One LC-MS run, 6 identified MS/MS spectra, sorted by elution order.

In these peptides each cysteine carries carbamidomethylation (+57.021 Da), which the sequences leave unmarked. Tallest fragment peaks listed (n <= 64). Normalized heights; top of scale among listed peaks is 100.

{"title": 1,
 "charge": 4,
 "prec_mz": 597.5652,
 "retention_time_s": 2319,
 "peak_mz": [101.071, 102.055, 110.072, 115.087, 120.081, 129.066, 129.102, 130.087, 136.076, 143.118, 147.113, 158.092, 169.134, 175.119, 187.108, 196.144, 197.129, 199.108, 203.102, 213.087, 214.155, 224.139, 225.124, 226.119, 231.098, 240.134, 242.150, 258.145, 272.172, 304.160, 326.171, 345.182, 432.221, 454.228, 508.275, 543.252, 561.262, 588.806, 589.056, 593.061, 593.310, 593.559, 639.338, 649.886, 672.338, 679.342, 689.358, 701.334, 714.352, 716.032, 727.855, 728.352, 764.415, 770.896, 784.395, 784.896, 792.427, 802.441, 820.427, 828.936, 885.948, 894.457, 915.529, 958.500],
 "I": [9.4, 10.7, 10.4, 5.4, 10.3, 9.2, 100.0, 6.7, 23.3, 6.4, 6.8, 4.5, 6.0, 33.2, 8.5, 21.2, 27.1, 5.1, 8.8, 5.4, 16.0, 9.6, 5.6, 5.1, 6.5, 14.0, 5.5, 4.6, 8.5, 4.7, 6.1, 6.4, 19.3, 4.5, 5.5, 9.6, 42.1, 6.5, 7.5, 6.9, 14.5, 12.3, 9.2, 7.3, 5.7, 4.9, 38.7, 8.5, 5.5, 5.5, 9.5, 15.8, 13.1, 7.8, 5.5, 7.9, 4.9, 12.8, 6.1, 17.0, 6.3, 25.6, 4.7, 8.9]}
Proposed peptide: QLTEKMENDRVQLLKEQER (99%)
Modified residues: none
Marked peaks: {"a1": 101.071, "Imm-E": 102.055, "y1-NH3": 158.092, "y1": 175.119, "internal TE-CO": 203.102, "internal TE-H2O": 213.087, "a2": 214.155, "b2-H2O": 224.139, "b2-NH3": 225.124, "internal TE": 231.098, "internal EK-H2O": 240.134, "b2": 242.150, "internal EK": 258.145, "y2": 304.160, "b3-NH3": 326.171, "y5 2+": 345.182, "y3": 432.221, "b4-H2O": 454.228, "y4-H2O": 543.252, "y4": 561.262, "prec-H2O 4+": 593.061, "prec-NH3 4+": 593.310, "prec-NH3 4+ isotope": 593.559, "y15 3+": 639.338, "y10 2+": 649.886, "y5-NH3": 672.338, "y5": 689.358, "b6-NH3": 714.352, "y17 3+": 716.032, "b12-H2O 2+": 727.855, "b12-NH3 2+": 728.352, "y12 2+": 764.415, "b13-H2O 2+": 784.395, "b13-NH3 2+": 784.896, "y6": 802.441, "y13-NH3 2+": 820.427, "y13 2+": 828.936, "y14-NH3 2+": 885.948, "y14 2+": 894.457, "y7": 915.529, "y15 2+": 958.500}

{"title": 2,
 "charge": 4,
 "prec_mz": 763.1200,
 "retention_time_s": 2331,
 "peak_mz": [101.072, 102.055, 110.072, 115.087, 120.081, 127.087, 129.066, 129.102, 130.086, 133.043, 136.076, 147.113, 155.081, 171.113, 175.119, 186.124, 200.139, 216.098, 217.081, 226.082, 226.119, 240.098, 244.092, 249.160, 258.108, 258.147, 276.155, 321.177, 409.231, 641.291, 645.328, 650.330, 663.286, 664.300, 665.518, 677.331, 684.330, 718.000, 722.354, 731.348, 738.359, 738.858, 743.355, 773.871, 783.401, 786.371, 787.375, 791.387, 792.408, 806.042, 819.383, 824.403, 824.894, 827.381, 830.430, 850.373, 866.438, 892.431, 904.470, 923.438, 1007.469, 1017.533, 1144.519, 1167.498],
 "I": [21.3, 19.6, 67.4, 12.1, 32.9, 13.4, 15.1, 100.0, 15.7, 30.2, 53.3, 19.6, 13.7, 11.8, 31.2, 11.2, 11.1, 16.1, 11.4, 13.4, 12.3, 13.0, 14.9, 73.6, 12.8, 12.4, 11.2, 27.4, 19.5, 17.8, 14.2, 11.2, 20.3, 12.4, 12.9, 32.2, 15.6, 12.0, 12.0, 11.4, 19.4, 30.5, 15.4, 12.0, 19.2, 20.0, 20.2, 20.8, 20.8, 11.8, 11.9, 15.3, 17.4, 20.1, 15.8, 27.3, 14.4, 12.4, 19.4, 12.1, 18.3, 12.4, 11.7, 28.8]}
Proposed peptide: AKGPSENVSQEQFTASM[Oxidation]SHLLKGNSEEK (90%)
Modified residues: oxidation on M17
Marked peaks: {"Imm-Q": 101.072, "Imm-E": 102.055, "Imm-H": 110.072, "b3-H2O 2+": 120.081, "y1-H2O": 129.102, "y1-NH3": 130.086, "y1": 147.113, "b2": 200.139, "y2-H2O": 258.147, "y2": 276.155, "y6": 663.286, "b7": 684.330, "y13 2+": 738.359, "y13 2+ isotope": 738.858, "b14-H2O 2+": 743.355, "y14 2+": 773.871, "b8": 783.401, "y7": 791.387, "y15-CH4SO 2+": 792.408, "y15 2+": 824.403, "y8": 904.470}

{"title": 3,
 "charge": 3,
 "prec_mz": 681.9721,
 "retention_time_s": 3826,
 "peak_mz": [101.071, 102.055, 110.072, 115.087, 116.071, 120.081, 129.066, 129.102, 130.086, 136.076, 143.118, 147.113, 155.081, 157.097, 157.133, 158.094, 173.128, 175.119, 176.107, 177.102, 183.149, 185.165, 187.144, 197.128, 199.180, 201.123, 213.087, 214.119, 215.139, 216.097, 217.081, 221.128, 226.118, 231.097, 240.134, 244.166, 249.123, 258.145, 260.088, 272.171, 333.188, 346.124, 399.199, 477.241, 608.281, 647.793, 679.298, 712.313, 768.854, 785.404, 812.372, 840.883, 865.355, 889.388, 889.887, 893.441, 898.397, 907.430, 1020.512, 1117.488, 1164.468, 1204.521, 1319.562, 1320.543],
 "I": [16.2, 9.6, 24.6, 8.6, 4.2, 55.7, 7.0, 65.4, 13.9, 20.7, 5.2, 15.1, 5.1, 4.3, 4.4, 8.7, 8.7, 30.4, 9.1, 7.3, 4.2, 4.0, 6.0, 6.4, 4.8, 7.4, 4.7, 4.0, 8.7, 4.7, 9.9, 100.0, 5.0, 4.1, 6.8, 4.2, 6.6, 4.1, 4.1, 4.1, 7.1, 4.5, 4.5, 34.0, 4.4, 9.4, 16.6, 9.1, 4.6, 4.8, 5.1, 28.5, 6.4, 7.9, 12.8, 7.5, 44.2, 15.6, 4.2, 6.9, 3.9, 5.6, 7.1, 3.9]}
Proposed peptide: TFN[Deamidated]GSIELCRADSDSSQR (99%)
Modified residues: deamidation on N3
Marked peaks: {"Imm-Q": 101.071, "Imm-E": 102.055, "Imm-F": 120.081, "y1-NH3": 158.094, "internal SI-CO": 173.128, "y1": 175.119, "internal SI": 201.123, "internal SQ": 216.097, "a2": 221.128, "internal GSI-H2O": 240.134, "b2": 249.123, "internal GSI": 258.145, "internal N[Deamidated]GS": 260.088, "y4": 477.241, "y11 2+": 647.793, "y6": 679.298, "y12 2+": 712.313, "y13 2+": 768.854, "y14 2+": 812.372, "y15 2+": 840.883, "y8": 865.355, "y16-H2O 2+": 889.388, "y16-NH3 2+": 889.887, "y16 2+": 898.397, "y10-NH3": 1164.468}

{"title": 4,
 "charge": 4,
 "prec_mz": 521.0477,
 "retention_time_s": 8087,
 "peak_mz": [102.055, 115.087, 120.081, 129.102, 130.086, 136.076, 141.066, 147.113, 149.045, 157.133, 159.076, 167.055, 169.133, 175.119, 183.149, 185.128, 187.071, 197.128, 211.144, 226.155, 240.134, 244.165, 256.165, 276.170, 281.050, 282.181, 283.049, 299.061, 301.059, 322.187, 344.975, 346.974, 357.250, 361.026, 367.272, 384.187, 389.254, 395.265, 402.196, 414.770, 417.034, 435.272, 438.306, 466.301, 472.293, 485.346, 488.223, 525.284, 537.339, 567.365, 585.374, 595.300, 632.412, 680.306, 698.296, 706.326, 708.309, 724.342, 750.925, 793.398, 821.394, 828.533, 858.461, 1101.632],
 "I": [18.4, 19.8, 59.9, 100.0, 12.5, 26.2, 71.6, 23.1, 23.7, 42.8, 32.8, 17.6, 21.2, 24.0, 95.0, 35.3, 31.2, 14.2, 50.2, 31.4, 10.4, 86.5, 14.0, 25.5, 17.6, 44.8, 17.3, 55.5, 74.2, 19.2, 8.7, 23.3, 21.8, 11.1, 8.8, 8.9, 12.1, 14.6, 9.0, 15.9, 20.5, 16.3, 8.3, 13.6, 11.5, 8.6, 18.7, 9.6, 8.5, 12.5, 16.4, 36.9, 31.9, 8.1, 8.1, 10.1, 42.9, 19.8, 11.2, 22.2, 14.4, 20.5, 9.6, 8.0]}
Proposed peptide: ADPLALAAEKDGTPVFKLPK (90%)
Modified residues: none
Marked peaks: {"Imm-E": 102.055, "Imm-F": 120.081, "y1-H2O": 129.102, "y1-NH3": 130.086, "y1": 147.113, "a2": 159.076, "b2": 187.071, "y2-H2O": 226.155, "y2": 244.165, "internal ALA": 256.165, "internal PLA": 282.181, "y3": 357.250, "internal FKL": 389.254, "internal PLAL": 395.265, "internal KDGT": 402.196, "y7 2+": 414.770, "internal PLALA": 466.301, "internal PVFK": 472.293, "y4": 485.346, "internal PLALAA": 537.339, "internal PVFKL": 585.374, "y5": 632.412, "y14 2+": 750.925, "y7": 828.533, "y10": 1101.632}

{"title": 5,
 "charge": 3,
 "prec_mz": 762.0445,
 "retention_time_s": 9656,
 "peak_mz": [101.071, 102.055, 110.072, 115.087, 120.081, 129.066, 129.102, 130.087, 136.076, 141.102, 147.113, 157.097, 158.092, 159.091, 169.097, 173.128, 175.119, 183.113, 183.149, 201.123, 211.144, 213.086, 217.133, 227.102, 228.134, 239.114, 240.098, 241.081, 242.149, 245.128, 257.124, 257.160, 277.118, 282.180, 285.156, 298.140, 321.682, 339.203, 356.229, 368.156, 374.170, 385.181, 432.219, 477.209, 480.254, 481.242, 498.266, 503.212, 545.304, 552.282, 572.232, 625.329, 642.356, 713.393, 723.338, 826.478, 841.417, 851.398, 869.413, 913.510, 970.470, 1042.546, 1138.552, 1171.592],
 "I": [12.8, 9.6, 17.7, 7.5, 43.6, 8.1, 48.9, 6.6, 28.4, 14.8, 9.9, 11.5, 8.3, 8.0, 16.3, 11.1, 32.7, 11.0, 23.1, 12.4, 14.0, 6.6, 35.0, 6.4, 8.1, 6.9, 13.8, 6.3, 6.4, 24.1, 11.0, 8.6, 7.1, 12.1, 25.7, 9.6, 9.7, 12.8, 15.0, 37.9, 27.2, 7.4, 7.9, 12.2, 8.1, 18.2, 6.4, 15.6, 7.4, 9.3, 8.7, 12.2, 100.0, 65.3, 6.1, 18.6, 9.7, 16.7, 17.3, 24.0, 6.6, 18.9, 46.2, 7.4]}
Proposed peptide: QQQLAGN[Deamidated]GAPFEESLAPLQER (99%)
Modified residues: deamidation on N7
Marked peaks: {"a1": 101.071, "Imm-E": 102.055, "Imm-F": 120.081, "internal AG": 129.066, "internal AP-CO": 141.102, "y1-NH3": 158.092, "internal AP": 169.097, "internal SL-CO": 173.128, "y1": 175.119, "internal SL-H2O": 183.113, "internal PL-CO": 183.149, "internal SL": 201.123, "internal PL": 211.144, "internal PF-CO": 217.133, "b2-H2O": 239.114, "b2-NH3": 240.098, "internal QL": 242.149, "internal PF": 245.128, "b2": 257.124, "internal FE": 277.118, "internal LAP": 282.180, "y5 2+": 321.682, "internal PLQ": 339.203, "b3-NH3": 368.156, "internal PFE": 374.170, "b3": 385.181, "y3": 432.219, "b4-H2O": 480.254, "b4-NH3": 481.242, "b4": 498.266, "internal PFEE": 503.212, "y4": 545.304, "b5-NH3": 552.282, "y5-NH3": 625.329, "y5": 642.356, "y6": 713.393, "b7-H2O": 723.338, "y7": 826.478, "a9": 841.417, "b9-H2O": 851.398, "b9": 869.413, "y8": 913.510, "y9": 1042.546, "y10": 1171.592}

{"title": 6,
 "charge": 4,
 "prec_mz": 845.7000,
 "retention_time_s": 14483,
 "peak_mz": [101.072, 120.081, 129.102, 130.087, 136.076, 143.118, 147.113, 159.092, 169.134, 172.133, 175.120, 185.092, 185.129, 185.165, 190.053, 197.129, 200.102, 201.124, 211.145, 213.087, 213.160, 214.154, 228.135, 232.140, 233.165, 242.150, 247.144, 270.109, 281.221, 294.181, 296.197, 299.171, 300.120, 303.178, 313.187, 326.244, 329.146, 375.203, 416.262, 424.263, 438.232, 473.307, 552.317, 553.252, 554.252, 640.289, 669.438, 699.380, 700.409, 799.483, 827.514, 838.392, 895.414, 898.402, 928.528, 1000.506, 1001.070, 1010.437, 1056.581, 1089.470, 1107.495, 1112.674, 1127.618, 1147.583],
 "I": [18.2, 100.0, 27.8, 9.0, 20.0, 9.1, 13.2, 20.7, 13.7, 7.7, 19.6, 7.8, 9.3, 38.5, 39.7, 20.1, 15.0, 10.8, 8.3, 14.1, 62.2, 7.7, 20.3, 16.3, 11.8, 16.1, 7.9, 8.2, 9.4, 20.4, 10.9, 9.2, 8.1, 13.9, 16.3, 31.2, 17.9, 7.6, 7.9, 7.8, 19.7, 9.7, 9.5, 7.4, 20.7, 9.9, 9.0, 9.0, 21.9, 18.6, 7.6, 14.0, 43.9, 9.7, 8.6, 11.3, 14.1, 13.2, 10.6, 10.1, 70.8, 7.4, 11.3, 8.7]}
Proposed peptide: VLIFPVVQQFTEAFVQALQIPDGPTSDSGFK via the M+1 peak (90%)
Modified residues: none
Marked peaks: {"Imm-Q": 101.072, "Imm-F": 120.081, "y1-H2O": 129.102, "y1-NH3": 130.087, "y1": 147.113, "internal PV-CO": 169.134, "internal PD-CO": 185.092, "internal AL": 185.129, "a2": 185.165, "internal PV": 197.129, "internal QA": 200.102, "internal IP": 211.145, "internal PD": 213.087, "b2": 213.160, "internal LQ-CO": 214.154, "internal VQ": 228.135, "internal LQ": 242.150, "internal FV": 247.144, "internal PDG": 270.109, "y2": 294.181, "internal PVV": 296.197, "internal VQA": 299.171, "internal QAL": 313.187, "b3": 326.244, "internal FVQ": 375.203, "y4": 438.232, "b4": 473.307, "internal PVVQQ": 552.317, "y11 2+": 554.252, "y6": 640.289, "b6": 669.438, "internal PVVQQF": 699.380, "y8": 838.392, "y9": 895.414, "y10": 1010.437, "y11": 1107.495}

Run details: Sample source (organism): Homo sapiens. Conditions of this sample: material: primary fibroblasts; treatment: untreated control; extract: cytoplasmic fraction; method: LC-MS/MS data-dependent, Q Exactive, label-free. The proteins were cleaved with trypsin. Fragmentation = HCD.